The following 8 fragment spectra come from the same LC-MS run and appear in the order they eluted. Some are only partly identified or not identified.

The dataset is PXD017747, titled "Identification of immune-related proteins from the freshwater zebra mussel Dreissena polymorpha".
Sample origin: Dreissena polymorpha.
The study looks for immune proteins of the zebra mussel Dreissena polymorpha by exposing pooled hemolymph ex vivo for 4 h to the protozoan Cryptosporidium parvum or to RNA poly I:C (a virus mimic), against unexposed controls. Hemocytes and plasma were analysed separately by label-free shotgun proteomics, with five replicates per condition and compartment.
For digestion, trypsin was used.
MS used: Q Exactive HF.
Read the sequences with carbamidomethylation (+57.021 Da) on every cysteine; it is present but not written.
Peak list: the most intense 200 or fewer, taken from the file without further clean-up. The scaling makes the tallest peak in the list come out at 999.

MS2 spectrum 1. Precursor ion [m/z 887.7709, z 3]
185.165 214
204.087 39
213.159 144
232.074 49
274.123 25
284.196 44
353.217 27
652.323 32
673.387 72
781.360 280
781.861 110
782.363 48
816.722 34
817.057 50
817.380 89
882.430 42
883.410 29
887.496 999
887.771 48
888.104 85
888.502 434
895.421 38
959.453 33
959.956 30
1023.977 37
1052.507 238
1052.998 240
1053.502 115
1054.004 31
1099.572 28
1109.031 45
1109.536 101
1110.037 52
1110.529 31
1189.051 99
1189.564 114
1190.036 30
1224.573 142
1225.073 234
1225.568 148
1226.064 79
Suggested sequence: VIACIGEKLDEREAGHTEAVCFR with an M+1 precursor
Chance of being right: 99%
Labelled peaks:
y5+	652.32
y6+	781.36
y7+	882.43
y15++	895.42
y16++	959.45
y17++	1023.98
y18++	1052.51
y19++	1109.03
y20++	1189.05
y21++	1224.57
b2+	213.16
b3+	284.20
b10+	1099.57
a2+	185.17
int(AC)	232.07
int(CI)	274.12
y6+ iso1	782.36
y16++ iso1	959.96
y19++ iso1	1109.54
y19++ iso2	1110.04
y19++ iso3	1110.53
y21++ iso1	1225.07
y21++ iso2	1225.57
y21++ iso3	1226.06

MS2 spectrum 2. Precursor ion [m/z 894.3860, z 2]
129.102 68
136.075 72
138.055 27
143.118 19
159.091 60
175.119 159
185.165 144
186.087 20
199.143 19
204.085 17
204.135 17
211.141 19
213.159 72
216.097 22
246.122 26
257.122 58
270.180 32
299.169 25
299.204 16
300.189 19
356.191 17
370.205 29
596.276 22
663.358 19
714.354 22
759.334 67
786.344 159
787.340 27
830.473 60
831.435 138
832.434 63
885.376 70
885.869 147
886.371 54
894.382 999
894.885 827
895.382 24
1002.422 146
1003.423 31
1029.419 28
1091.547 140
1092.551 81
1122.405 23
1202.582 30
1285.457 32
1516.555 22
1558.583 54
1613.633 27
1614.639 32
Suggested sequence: LVSWYDNEYGYSNR with a sodium ion in place of a proton (+21.982 Da); the site is not settled
Chance of being right: 40%
Labelled peaks:
y1+	175.12
y5+	596.28
y6+	759.33
y8+	1002.42
b2+	213.16
b3+	300.19
b6+	786.34
b8+	1029.42
b13+	1613.63
y9-NH3+	1122.41
y10-NH3+	1285.46
y12-NH3+	1558.58
a2+	185.17
p-H2O++	885.38
p-NH3++	885.87
p++	894.38
Y immonium	136.08
W immonium	159.09
p-NH3++ iso1	886.37
p++ iso1	894.89
p++ iso2	895.38
y8+ iso1	1003.42
b13+ iso1	1614.64

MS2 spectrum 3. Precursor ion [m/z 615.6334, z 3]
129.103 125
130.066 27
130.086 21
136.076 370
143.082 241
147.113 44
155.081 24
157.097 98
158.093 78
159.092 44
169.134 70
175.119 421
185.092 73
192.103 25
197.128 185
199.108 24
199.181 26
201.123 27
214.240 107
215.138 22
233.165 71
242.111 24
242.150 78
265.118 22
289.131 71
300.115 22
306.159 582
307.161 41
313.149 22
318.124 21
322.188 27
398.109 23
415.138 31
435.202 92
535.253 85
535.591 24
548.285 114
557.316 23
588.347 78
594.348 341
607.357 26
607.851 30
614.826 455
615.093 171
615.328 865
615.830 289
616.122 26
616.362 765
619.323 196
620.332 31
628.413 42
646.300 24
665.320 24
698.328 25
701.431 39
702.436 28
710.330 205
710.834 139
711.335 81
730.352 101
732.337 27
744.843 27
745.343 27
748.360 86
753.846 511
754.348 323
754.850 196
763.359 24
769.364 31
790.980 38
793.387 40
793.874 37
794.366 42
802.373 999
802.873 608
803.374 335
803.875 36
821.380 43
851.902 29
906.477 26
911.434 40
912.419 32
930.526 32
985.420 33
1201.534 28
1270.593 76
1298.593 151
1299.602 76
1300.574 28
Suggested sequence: unassigned

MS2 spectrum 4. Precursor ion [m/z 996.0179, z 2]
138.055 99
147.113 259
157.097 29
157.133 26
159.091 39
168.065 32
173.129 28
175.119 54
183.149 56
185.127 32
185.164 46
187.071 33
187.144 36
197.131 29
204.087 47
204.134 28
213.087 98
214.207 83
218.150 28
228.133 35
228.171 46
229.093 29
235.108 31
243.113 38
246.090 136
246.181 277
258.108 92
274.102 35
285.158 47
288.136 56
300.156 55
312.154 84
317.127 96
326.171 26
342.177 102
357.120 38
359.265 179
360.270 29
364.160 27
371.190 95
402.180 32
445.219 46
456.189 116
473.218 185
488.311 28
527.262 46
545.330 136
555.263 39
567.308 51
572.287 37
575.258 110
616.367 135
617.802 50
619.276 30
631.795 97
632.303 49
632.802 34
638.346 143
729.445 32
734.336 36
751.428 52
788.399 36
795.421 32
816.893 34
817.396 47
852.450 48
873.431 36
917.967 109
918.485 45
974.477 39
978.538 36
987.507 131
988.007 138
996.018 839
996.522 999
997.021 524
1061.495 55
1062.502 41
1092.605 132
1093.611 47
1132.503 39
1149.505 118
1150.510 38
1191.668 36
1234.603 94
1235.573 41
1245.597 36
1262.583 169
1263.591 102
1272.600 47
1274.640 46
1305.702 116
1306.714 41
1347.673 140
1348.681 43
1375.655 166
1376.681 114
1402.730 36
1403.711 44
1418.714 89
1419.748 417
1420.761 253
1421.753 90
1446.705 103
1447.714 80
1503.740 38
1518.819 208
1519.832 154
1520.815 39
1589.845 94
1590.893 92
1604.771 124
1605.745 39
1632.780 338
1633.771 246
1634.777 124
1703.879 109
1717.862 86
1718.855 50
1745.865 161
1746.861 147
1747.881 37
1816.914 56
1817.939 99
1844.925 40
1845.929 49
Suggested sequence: none found

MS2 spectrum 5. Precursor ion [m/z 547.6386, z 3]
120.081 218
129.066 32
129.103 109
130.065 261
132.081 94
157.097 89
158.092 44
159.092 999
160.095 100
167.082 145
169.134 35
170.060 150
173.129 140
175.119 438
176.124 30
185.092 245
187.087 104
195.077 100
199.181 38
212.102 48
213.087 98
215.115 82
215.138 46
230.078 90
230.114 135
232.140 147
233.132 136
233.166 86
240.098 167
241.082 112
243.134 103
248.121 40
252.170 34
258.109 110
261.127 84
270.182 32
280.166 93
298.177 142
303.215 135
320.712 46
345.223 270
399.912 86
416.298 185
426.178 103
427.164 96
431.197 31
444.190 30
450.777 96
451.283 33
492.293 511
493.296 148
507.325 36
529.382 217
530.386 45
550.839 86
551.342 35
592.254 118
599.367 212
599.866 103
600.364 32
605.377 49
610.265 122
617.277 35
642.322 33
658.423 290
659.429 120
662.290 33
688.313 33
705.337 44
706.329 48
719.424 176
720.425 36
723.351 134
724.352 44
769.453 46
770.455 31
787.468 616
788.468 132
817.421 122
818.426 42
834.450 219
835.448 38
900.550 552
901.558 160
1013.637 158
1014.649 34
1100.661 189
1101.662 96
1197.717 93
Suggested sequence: QEWPSILEELLKR
Chance of being right: 75%
Labelled peaks:
y1+	175.12
y2+	303.22
y3+	416.30
y4+	529.38
y5+	658.42
y6+	787.47
y7+	900.55
y7++	450.78
y8+	1013.64
y8++	507.33
y9+	1100.66
y9++	550.84
y10+	1197.72
y10++	599.37
y10+++	399.91
b2+	258.11
b3+	444.19
y1-NH3+	158.09
y5-H2O++	320.71
y6-H2O+	769.45
b2-H2O+	240.10
b2-NH3+	241.08
b3-H2O+	426.18
b3-NH3+	427.16
b5-H2O+	610.27
b6-H2O+	723.35
a2+	230.11
int(PS-CO)	157.10
int(PS-H2O)	167.08
int(PS)	185.09
int(LE-CO)	215.14
int(LE)	243.13
int(PSI-H2O)	280.17
int(PSI)	298.18
W immonium	159.09
W immonium iso1	160.10
y1+ iso1	176.12
y7++ iso1	451.28
y4+ iso1	530.39
y9++ iso1	551.34
y10++ iso1	599.87
y10++ iso2	600.36
y5+ iso1	659.43
b6-H2O+ iso1	724.35
y6-H2O+ iso1	770.46
y6+ iso1	788.47
y7+ iso1	901.56
y9+ iso1	1101.66

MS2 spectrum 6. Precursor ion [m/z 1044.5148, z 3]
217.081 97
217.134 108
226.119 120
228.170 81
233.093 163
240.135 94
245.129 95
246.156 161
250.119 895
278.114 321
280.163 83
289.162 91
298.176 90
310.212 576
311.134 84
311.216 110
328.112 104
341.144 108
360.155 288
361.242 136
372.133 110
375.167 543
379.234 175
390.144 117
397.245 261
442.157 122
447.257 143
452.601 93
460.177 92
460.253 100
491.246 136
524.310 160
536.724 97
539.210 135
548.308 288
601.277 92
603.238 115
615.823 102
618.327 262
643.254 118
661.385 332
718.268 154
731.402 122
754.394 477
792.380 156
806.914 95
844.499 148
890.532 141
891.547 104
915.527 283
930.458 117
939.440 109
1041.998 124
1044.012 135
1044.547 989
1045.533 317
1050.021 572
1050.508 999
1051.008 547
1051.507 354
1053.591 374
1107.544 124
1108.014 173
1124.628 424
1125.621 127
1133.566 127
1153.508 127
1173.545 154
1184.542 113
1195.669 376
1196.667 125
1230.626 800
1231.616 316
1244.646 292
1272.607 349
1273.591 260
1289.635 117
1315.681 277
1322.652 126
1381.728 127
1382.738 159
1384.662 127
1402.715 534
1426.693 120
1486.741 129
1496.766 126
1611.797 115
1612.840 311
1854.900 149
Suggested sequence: NYPIVSIEDPFDQDDWAAYTKLTSNVK with an M+2 precursor
Chance of being right: 85%
Competing matches: NYPIVSIEDPFDQ(+0.98)DDWAAYTKLTSNVK with an M+1 precursor, probability 15%
Labelled peaks for the leading candidate:
y4+	447.26
y5+	548.31
y6+	661.39
y8+	890.53
y9+	1053.59
y10+	1124.63
y11+	1195.67
y12+	1381.73
y13+	1496.77
y14+	1611.80
y16+	1854.90
y18++	1050.02
y25++	1426.69
b2+	278.11
b3+	375.17
y2-H2O+	228.17
a2+	250.12
int(PIV)	310.21
int(DPF)	360.16
int(PIVS)	397.25
int(PFDQD)	603.24
int(PFDQDD)	718.27
int(PIV) iso1	311.22
y11+ iso1	1196.67
y12+ iso1	1382.74

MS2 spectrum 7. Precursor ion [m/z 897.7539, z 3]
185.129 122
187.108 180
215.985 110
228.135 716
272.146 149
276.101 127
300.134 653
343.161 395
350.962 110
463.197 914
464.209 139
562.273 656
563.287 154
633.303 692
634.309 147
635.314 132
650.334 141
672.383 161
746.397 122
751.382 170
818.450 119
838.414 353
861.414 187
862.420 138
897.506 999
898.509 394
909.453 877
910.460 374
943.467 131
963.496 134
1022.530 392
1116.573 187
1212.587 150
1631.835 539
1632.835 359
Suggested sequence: (+26.02)-LCYVALDFEQEM(+15.99)QIASTSSSLEK
Chance of being right: 90%
Labelled peaks:
y6+	650.33
y7+	751.38
y8+	838.41
y9+	909.45
y10+	1022.53
b2+	300.13
b3+	463.20
b4+	562.27
b5+	633.30
b6+	746.40
b7+	861.41
a2+	272.15
int(AL)	185.13
int(M(+15.99)Q)	276.10
b5+ iso1	634.31
b7+ iso1	862.42
y9+ iso1	910.46

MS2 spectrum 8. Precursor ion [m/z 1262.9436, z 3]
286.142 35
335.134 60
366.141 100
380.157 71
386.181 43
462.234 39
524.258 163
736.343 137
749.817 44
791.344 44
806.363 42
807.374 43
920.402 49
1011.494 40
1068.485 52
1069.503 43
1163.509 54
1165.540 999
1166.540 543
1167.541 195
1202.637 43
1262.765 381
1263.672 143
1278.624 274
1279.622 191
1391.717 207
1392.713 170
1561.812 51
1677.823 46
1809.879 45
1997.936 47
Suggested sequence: NGYPCKAEYGIDEIQAADIDGLIIPGGFAPDYWR with an M+2 precursor
Chance of being right: 90%
Labelled peaks:
y3+	524.26
y5+	736.34
y6+	807.37
y9+	1068.49
y10+	1165.54
y11+	1278.62
y12+	1391.72
y14+	1561.81
b3+	335.13
b7+	791.34
b8+	920.40
int(GID)	286.14
y10+ iso1	1166.54
y10+ iso2	1167.54
y11+ iso1	1279.62
y12+ iso1	1392.71